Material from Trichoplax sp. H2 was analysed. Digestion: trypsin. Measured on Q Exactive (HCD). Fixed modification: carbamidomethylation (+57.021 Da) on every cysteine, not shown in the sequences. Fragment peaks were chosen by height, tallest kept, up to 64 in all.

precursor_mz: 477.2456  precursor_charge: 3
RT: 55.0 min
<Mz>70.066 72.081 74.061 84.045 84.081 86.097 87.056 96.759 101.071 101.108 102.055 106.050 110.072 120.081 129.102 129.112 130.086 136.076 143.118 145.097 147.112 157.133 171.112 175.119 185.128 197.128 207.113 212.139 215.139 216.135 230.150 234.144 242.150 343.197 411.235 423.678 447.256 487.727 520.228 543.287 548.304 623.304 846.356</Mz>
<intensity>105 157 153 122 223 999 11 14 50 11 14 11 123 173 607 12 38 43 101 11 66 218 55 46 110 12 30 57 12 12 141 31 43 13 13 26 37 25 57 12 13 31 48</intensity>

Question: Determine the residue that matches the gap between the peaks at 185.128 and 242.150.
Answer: The difference is 57.022, which corresponds to glycine (G), residue mass 57.021.

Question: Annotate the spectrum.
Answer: [(70.066, "imm P"), (74.061, "imm T"), (84.045, "imm Q-17"), (84.081, "imm K-17"), (86.097, "imm L/I"), (87.056, "imm N"), (101.071, "imm Q"), (101.108, "imm K"), (129.112, "imm R"), (143.118, "internal-GI-28"), (157.133, "a2"), (171.112, "internal-GI"), (175.119, "y1"), (185.128, "b2"), (197.128, "internal-IT-18"), (212.139, "internal-TK-18"), (215.139, "internal-IT"), (230.150, "internal-TK"), (242.150, "b3"), (343.197, "internal-AGIT"), (423.678, "y7^2"), (487.727, "y8^2"), (520.228, "y4"), (623.304, "y11^2"), (846.356, "y7")]

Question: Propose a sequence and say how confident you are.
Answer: LAGITKPNDGQCR - 99%